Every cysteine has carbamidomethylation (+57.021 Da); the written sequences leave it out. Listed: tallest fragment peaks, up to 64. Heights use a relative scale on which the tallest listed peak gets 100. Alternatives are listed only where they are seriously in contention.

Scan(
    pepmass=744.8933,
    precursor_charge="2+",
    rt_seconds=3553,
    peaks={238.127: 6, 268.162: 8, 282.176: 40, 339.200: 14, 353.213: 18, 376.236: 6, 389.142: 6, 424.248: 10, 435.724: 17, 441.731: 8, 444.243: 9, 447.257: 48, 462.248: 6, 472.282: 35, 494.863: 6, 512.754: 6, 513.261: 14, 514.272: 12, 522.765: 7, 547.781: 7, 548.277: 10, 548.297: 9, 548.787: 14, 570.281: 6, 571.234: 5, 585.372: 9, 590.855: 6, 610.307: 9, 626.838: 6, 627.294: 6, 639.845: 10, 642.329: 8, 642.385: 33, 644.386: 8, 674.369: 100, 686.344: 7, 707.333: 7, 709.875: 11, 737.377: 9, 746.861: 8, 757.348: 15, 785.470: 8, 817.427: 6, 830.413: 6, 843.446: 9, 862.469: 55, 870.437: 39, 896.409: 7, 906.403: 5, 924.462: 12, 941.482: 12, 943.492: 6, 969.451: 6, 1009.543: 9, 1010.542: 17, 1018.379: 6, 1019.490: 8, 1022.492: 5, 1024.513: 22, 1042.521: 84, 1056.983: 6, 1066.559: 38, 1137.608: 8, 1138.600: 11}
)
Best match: KWQAQDLATPLAF (high, 99%)
Modifications: none | Formula: C70H105N17O19 | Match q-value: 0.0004 | Precursor neutral mass: 1487.772 Da
Ions assigned:
447.257 → y4
548.297 → y5
514.272 → b4
642.329 → b5
757.348 → b6
870.437 → b7
435.724 → b7++
941.482 → b8
1042.521 → b9
570.281 → b10++
626.838 → b11++
924.462 → b8-NH3
1024.513 → b9-H2O
512.754 → b9-H2O++
282.176 → internal PLA

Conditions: Experimental condition: organism: Macaca fascicularis; material: sperm. Digestion protease: trypsin. Data were collected on timsTOF Pro.